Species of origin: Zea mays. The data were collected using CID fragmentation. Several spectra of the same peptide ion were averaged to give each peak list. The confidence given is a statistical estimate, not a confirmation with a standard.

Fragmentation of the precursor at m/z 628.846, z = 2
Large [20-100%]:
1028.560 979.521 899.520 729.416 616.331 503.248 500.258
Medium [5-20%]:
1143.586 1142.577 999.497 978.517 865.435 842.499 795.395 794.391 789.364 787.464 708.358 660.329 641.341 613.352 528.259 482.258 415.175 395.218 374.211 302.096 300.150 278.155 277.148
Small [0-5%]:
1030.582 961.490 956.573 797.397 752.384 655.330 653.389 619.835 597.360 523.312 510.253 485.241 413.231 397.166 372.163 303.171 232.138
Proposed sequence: LDEGLLLEAAGR, probability 99%
Modifications: none; Chemical formula: C54H93N15O19; Intensity explained: 72%; Bonds covered: 10 of 11; Order not shown by the fragments: G11-R12
Marked peaks: 232.138 y(2); 300.150 EGL internal; 302.096 DEG internal; 303.171 y(3); 374.211 y(4); 397.166 b(4)-H2O; 413.231 EGLL internal; 415.175 b(4); 485.241 y(5)-H2O; 500.258 a(5); 503.248 y(5); 510.253 b(5)-H2O; 528.259 b(5); 613.352 a(6); 616.331 y(6); 619.835 parent-H2O²⁺; 641.341 b(6); 729.416 y(7); 842.499 y(8); 899.520 y(9); 1028.560 y(10); 1143.586 y(11)